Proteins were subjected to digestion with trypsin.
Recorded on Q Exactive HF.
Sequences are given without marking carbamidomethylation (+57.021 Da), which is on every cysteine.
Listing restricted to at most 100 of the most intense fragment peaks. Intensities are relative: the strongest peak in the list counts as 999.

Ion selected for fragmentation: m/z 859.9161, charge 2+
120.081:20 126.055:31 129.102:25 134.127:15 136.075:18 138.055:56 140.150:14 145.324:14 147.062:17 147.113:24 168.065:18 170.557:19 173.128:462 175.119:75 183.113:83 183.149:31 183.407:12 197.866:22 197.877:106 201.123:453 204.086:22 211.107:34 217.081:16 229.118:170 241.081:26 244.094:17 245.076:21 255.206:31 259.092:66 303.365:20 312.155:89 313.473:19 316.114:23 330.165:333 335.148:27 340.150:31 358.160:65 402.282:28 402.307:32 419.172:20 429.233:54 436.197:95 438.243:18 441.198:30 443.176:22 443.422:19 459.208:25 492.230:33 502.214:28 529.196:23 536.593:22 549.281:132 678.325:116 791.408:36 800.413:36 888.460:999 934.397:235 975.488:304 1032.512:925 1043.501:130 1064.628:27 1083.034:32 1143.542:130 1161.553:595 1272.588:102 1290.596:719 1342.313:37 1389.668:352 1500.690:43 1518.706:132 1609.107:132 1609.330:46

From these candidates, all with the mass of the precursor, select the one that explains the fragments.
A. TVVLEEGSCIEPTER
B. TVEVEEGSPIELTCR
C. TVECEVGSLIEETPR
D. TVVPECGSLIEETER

Pick B, TVEVEEGSPIELTCR.

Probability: 0.99
Fragment matches: 173.128 [a2], 175.119 [y1], 183.113 [b2-H2O], 201.123 [b2], 211.107 [int VE-H2O], 229.118 [int VE], 241.081 [int EE-H2O], 259.092 [int EE], 312.155 [b3-H2O], 316.114 [int EEG], 330.165 [b3], 335.148 [y2], 340.150 [int EVE-H2O], 358.160 [int EVE], 419.172 [y3-NH3], 429.233 [b4], 436.197 [y3], 549.281 [y4], 678.325 [y5], 791.408 [y6], 888.460 [y7], 975.488 [y8], 1032.512 [y9], 1143.542 [y10-H2O], 1161.553 [y10], 1272.588 [y11-H2O], 1290.596 [y11], 1389.668 [y12], 1500.690 [y13-H2O], 1518.706 [y13]